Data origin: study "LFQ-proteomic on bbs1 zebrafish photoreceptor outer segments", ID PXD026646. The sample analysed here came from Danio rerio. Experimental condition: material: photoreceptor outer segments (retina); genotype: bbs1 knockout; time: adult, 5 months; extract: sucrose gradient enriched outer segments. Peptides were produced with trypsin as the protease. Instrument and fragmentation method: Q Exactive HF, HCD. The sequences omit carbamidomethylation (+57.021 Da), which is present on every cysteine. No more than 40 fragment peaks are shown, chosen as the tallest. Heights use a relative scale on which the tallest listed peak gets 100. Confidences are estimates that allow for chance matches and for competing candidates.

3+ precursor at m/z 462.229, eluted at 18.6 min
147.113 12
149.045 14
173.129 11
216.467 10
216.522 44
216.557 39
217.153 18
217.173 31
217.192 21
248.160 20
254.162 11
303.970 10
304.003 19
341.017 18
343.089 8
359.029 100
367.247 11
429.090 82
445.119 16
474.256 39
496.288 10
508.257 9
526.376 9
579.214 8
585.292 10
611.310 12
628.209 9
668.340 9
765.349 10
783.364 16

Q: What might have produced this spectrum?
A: RPLEDGDQPETK (almost certain, 99%)

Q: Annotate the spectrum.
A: 147.11 -> y1+ | 248.16 -> y2+ | 474.26 -> y4+ | 254.16 -> b2+ | 367.25 -> b3+ | 496.29 -> b4+ | 611.31 -> b5+ | 668.34 -> b6+ | 783.36 -> b7+ | 585.29 -> y5-NH3+ | 765.35 -> b7-H2O+

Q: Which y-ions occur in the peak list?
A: y1, y2 and y4.

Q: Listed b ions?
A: b2, b3, b4, b5, b6 and b7.

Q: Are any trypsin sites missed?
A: The peptide contains none.